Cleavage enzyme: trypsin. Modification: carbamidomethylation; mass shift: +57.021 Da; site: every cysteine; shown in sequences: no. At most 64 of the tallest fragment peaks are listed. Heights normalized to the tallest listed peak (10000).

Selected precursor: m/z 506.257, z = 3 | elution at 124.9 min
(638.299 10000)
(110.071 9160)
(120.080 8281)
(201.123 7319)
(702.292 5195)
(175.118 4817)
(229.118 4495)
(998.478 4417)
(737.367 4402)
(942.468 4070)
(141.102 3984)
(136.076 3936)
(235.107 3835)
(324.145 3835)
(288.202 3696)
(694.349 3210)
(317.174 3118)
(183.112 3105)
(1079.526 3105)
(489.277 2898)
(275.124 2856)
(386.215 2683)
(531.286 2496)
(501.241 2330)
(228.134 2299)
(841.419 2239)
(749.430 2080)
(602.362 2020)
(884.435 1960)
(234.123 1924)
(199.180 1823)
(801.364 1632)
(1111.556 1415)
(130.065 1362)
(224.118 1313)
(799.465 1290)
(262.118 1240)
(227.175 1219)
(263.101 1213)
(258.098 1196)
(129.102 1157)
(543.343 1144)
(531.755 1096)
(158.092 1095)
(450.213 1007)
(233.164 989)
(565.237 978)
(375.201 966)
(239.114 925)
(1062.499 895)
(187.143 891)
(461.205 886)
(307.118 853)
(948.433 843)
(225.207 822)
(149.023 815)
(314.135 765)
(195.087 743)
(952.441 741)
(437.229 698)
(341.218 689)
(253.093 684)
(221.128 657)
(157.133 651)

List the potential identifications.
LDLLNFVHDQM[+15.9949]R - very high, 99%

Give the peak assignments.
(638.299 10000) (y5-CH4SO)
(110.071 9160) (imm H)
(120.080 8281) (imm F)
(201.123 7319) (a2)
(702.292 5195) (y5)
(175.118 4817) (y1)
(229.118 4495) (b2)
(998.478 4417) (y8-CH4SO)
(737.367 4402) (y6-CH4SO)
(942.468 4070) (?)
(141.102 3984) (?)
(136.076 3936) (?)
(235.107 3835) (?)
(324.145 3835) (?)
(288.202 3696) (?)
(694.349 3210) (?)
(317.174 3118) (?)
(183.112 3105) (?)
(1079.526 3105) (?)
(489.277 2898) (?)
(275.124 2856) (?)
(386.215 2683) (y3-CH4SO)
(531.286 2496) (?)
(501.241 2330) (y4-CH4SO)
(228.134 2299) (?)
(841.419 2239) (?)
(749.430 2080) (?)
(602.362 2020) (?)
(884.435 1960) (y7-CH4SO)
(234.123 1924) (?)
(199.180 1823) (?)
(801.364 1632) (y6)
(1111.556 1415) (y9-CH4SO)
(130.065 1362) (?)
(224.118 1313) (?)
(799.465 1290) (?)
(262.118 1240) (?)
(227.175 1219) (?)
(263.101 1213) (?)
(258.098 1196) (?)
(129.102 1157) (?)
(543.343 1144) (?)
(531.755 1096) (?)
(158.092 1095) (y1-NH3)
(450.213 1007) (y3)
(233.164 989) (?)
(565.237 978) (y4)
(375.201 966) (internal LNF)
(239.114 925) (?)
(1062.499 895) (?)
(187.143 891) (?)
(461.205 886) (?)
(307.118 853) (?)
(948.433 843) (y7)
(225.207 822) (?)
(149.023 815) (?)
(314.135 765) (?)
(195.087 743) (?)
(952.441 741) (?)
(437.229 698) (?)
(341.218 689) (internal LLN)
(253.093 684) (?)
(221.128 657) (?)
(157.133 651) (?)